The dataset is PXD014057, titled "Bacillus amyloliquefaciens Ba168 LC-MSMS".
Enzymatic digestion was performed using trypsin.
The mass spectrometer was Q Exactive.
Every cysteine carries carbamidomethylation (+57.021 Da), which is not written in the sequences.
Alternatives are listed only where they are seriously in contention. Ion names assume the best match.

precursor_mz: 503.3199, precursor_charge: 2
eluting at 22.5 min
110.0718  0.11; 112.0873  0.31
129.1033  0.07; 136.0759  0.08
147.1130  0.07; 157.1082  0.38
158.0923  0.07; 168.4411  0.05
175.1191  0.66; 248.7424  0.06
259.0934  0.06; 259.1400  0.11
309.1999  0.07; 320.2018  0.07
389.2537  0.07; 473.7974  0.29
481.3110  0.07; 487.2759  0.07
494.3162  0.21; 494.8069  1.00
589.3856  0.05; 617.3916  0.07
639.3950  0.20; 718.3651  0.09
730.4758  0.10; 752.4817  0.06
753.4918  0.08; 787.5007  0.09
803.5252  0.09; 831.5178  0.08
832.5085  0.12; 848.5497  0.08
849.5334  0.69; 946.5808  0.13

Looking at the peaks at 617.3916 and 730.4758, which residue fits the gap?
For a gap of 113.0842, the match is leucine or isoleucine (L/I), with residue mass 113.0841.

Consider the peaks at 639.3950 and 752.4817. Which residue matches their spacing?
Between the peaks lies a gap of 113.0867, matching leucine or isoleucine (L/I), for which the residue mass is 113.0841.

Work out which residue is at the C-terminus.
Arginine (R)

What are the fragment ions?
y1 +R	175.1191
y3 +LT	389.2537
y5 +HI	639.3950
y5²⁺	320.2018
y6 +L	752.4817
y7 +P	849.5334
b5	617.3916
b5²⁺	309.1999
b6 +L	730.4758
b7 +T	831.5178
y1-H2O	157.1082
y1-NH3	158.0923
y2-NH3	259.1400
y7-NH3	832.5085
b4-NH3	487.2759
a7	803.5252
precursor-H2O²⁺	494.3162
precursor-NH3²⁺	494.8069
imm H	110.0718
imm R-NH3	112.0873

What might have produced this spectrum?
RPLHILTR
Assignment confidence: 99%